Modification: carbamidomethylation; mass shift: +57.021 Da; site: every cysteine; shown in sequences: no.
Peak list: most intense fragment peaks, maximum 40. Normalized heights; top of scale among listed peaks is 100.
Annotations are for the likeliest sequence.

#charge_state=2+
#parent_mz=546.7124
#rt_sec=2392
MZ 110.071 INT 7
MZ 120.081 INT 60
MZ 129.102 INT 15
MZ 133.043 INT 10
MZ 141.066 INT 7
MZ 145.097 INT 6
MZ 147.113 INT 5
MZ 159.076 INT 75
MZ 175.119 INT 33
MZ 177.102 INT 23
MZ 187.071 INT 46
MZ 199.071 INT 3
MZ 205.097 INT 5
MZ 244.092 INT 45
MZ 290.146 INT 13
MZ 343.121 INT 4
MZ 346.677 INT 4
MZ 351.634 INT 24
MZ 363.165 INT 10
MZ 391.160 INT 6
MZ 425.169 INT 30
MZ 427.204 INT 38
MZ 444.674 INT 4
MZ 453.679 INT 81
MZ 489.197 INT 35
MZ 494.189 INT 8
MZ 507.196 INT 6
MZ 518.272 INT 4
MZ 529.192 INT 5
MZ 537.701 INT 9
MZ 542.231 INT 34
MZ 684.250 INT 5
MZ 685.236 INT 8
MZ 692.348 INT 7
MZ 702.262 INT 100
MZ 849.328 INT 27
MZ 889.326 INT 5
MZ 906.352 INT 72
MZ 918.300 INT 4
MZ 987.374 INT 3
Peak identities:
110.071 H immonium
120.081 F immonium
133.043 C(cam) immonium
159.076 a2
175.119 y1
177.102 GF-CO internal
187.071 b2
205.097 GF internal
244.092 b3
290.146 y2
343.121 y5-NH3^2
351.634 y5^2
363.165 a4
391.160 b4
425.169 y6^2
427.204 y3
444.674 y7-H2O^2
453.679 y7^2
489.197 y8^2
537.701 prec-H2O^2
542.231 y4
684.250 y5-H2O
685.236 y5-NH3
702.262 y5
849.328 y6
889.326 y7-NH3
906.352 y7
918.300 b8
ID: DAGFCDHDR (99%)
Elemental formula: C43H61N15O17S; Calculated mass: 1091.4091 Da; Error: +1.1 ppm; Cleavages seen: 8 of 8; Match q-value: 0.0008; Neutral mass: 1091.410 Da

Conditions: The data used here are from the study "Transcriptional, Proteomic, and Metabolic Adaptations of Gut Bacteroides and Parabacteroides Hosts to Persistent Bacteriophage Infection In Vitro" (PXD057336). The peptides result from digestion with trypsin. Tandem mass spectra were obtained on Orbitrap Exploris 480 by means of HCD fragmentation.